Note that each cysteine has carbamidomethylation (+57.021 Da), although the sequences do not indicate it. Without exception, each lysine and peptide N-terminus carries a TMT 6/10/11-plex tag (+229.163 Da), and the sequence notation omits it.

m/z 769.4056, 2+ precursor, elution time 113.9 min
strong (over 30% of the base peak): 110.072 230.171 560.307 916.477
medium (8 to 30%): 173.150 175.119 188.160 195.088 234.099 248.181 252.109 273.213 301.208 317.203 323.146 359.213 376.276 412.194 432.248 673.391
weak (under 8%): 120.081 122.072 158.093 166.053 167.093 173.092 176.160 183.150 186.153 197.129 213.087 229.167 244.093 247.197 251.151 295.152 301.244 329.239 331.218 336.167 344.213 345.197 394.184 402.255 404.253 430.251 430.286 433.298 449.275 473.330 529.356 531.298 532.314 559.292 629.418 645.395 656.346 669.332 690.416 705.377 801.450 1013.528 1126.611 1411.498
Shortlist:
1) AMQLQDPIHGGAA, probability 99%
Modifications: only the fixed ones | Theoretical neutral mass: 1536.7922 Da | Mass error: +2.9 ppm | Share of listed intensity explained: 56% | Backbone bonds with an ion: 8 of 12 | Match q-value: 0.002 | Protein: Uncharacterized protein (EMIHUDRAFT_434980, R1EKK8) | Order taken from the database: H9-A13
Identified fragments: Imm-H (110.07) | intact tag (230.17) | internal HGG (252.11) | a1+ (273.21) | b1+ (301.21) | internal HGGA (323.15) | a2+ (404.25) | y5+ (412.19) | b2+ (432.25) | a3+ (532.31) | b3+ (560.31) | a4+ (645.40) | b4+ (673.39) | b5+ (801.45) | b6+ (916.48) | b7+ (1013.53) | b8+ (1126.61)

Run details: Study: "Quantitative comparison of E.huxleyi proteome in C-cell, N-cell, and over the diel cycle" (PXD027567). Sample organism: Emiliania huxleyi. The protease used was trypsin. Acquisition details: instrument Q Exactive HF, fragmentation HCD.